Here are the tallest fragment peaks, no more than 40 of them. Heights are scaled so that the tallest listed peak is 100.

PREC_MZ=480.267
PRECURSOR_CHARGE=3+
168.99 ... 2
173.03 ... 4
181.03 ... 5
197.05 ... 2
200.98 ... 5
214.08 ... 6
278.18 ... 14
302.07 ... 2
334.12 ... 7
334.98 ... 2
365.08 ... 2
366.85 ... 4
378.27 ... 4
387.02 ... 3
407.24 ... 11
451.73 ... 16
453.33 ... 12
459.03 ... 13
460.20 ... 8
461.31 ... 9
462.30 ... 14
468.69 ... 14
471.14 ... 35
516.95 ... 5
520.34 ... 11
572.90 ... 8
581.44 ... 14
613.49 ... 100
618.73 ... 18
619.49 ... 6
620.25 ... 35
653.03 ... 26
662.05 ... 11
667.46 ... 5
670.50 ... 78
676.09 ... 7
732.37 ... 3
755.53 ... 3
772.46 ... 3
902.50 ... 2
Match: VNGR[Label:13C(6)]PLEM[Oxidation]IEPR[Label:13C(6)]
Match probability: 0.99
Molecular formula: C48[13C]12H103N19O19S
Calculated monoisotopic mass: 1437.7801 Da
Explained intensity: 53%
Neutral mass: 1437.779 Da
Residues whose order the peaks leave open: G3-E7
Assignments: 613.49 [y10(2+)], 670.50 [y11(2+)], 451.73 [b8-17(2+) or b8-18(2+)], 278.18 [y2], 581.44 [b10(2+)], 520.34 [y4], 407.24 [y3], 334.12 [y5(2+)], 214.08 [b2], 516.95 [b9(2+)], 181.03 [y1], 667.46 [y5], 772.46 [b7], 902.50 [b8-17], 197.05 [b2-17]

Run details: The biological material was derived from Homo sapiens. Digestion of the proteins employed trypsin. The instrument used was LTQ Orbitrap Elite. Low-resolution MS/MS; allow 0.5 m/z on fragment masses.